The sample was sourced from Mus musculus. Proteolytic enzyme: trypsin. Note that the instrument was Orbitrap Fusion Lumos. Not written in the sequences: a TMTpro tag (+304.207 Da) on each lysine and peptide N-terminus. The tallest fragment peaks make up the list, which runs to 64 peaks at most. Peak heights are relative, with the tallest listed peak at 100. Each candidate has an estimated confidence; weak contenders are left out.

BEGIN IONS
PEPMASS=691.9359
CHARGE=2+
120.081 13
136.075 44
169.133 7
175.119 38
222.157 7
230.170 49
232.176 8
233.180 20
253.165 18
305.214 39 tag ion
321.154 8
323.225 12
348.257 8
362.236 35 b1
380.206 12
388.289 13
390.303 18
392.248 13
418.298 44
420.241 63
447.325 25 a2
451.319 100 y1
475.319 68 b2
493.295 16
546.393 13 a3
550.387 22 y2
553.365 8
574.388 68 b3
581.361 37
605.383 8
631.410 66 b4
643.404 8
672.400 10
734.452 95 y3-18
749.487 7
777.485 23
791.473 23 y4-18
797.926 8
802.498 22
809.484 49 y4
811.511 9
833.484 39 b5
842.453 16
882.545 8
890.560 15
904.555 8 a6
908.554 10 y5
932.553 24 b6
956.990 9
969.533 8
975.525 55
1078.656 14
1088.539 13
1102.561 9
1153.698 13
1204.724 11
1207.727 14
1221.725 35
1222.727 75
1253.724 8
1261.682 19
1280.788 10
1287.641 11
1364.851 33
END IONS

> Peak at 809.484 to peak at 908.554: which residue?
The peaks are 99.070 apart, matching valine (V) with residue mass 99.068.

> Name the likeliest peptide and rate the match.
GLVGW[Oxidation]VK (0.90)